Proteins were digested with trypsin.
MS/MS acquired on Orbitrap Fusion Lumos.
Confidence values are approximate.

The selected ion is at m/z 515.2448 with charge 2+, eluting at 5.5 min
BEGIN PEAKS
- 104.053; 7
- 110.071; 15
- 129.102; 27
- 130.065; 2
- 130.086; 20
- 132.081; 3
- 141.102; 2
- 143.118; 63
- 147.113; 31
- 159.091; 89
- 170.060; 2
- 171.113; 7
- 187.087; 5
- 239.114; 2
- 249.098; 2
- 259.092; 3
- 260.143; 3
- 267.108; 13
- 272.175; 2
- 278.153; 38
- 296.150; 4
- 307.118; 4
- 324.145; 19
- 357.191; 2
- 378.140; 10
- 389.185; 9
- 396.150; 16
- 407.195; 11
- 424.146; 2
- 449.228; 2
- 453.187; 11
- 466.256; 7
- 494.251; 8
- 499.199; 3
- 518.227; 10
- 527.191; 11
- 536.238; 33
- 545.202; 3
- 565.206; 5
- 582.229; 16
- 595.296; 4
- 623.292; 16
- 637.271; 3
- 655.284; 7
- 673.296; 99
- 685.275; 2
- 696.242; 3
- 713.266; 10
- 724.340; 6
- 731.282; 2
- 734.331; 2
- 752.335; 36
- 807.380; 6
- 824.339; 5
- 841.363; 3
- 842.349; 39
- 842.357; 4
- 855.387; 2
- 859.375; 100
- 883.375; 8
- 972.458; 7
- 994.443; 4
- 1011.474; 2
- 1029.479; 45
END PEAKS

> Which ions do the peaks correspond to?
imm. M: 104.053
imm. H: 110.071
y1-H2O: 129.102
y1-NH3: 130.086
a2: 143.118
y1: 147.113
imm. W: 159.091
b2: 171.113
int. HE-CO: 239.114
int. HE-H2O: 249.098
int. EE: 259.092
y2-H2O: 260.143
int. HE: 267.108
y2: 278.153
int. WH-CO: 296.150
int. WH: 324.145
b3: 357.191
int. HEE-H2O: 378.140
y3-H2O: 389.185
int. HEE: 396.150
y3: 407.195
int. WHE: 453.187
a4: 466.256
b4: 494.251
y4-H2O: 518.227
int. HEEM: 527.191
y4: 536.238
int. WHEE: 582.229
a5: 595.296
b5: 623.292
y5-H2O: 655.284
y5: 673.296
a6: 724.340
b6-H2O: 734.331
b6: 752.335
y6-H2O: 841.363
y6-NH3: 842.349
y6: 859.375
b7: 883.375
y7: 972.458
precursor: 1029.479

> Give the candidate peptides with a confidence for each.
GLWHEEMK
Estimated probability: 0.99

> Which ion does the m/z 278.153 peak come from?
At m/z 278.153 the ion is y2, which denotes the last 2 residues (MK), charge 1+.

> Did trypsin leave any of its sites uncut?
There are none.

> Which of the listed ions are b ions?
b2, b3, b4, b5, b6 and b7.